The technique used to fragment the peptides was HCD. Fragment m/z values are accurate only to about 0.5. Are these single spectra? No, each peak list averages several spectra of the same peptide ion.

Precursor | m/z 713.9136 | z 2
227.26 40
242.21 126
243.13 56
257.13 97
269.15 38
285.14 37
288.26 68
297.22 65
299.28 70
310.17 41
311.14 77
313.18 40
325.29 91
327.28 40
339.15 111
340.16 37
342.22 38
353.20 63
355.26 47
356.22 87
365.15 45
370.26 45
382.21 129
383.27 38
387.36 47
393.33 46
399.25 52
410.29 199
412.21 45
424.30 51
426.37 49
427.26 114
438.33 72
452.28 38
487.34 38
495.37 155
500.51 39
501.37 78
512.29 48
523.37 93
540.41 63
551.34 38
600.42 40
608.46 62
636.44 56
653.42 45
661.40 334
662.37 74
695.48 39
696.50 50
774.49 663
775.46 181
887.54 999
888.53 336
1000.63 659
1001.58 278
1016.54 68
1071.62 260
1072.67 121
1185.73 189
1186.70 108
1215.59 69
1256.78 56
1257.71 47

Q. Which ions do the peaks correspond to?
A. 288.26 -> y2 +IR, 387.36 -> y3 +V, 501.37 -> y4 +N, 661.40 -> y5 +C(cam), 774.49 -> y6 +I, 887.54 -> y7 +L, 1000.63 -> y8 +L, 1071.62 -> y9 +A, 1185.73 -> y10 +N, 1256.78 -> y11 +A, 242.21 -> b3 +GLA, 356.22 -> b4 +N, 427.26 -> b5 +A, 540.41 -> b6 +L, 653.42 -> b7 +L, 370.26 -> y3-NH3, 339.15 -> b4-NH3, 410.29 -> b5-NH3, 523.37 -> b6-NH3, 636.44 -> b7-NH3, 399.25 -> a5, 662.37 -> y5 iso1, 775.46 -> y6 iso1, 888.53 -> y7 iso1, 1001.58 -> y8 iso1, 1072.67 -> y9 iso1, 1186.70 -> y10 iso1, 1257.71 -> y11 iso1

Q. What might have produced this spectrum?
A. GLANALLIC(cam)NVIR, probability 99%

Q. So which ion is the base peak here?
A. m/z 887.54 is due to y7, that is, the last 7 residues (LICNVIR), charge 1+.

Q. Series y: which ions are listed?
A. y2, y3, y4, y5, y6, y7, y8, y9, y10 and y11.

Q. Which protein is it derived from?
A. Bifunctional aldehyde-alcohol dehydrogenase AdhE (adhE, P0A9Q7), residues 738 to 750.